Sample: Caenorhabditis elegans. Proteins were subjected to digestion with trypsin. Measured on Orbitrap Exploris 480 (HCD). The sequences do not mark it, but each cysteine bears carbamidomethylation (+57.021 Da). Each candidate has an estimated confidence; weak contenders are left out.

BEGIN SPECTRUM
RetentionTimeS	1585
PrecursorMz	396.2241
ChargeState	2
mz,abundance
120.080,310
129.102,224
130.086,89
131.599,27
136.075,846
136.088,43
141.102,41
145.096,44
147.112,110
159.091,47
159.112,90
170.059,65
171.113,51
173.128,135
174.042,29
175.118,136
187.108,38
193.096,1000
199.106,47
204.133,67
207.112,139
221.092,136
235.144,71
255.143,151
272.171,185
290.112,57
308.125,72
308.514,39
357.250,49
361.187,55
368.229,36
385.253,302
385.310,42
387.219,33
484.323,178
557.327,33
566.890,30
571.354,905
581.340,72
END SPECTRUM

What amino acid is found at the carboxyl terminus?
Arginine [R].

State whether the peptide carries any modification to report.
No reportable modification.

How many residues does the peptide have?
Its length is 7 residues.

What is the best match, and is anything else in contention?
- GYSVIPR, 0.99

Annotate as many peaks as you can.
136.08: imm Y | 159.11: SV-CO internal | 175.12: y1 | 187.11: SV internal | 193.10: a2 | 221.09: b2 | 255.14: y2-NH3 | 272.17: y2 | 290.11: b3-H2O | 308.13: b3 | 368.23: y3-NH3 | 385.25: y3 | 387.22: prec-H2O++ | 484.32: y4 | 571.35: y5

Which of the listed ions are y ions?
y1, y2, y3, y4 and y5.

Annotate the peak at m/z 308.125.
The peak at m/z 308.125 is b3: the first 3 residues (GYS), charge 1+.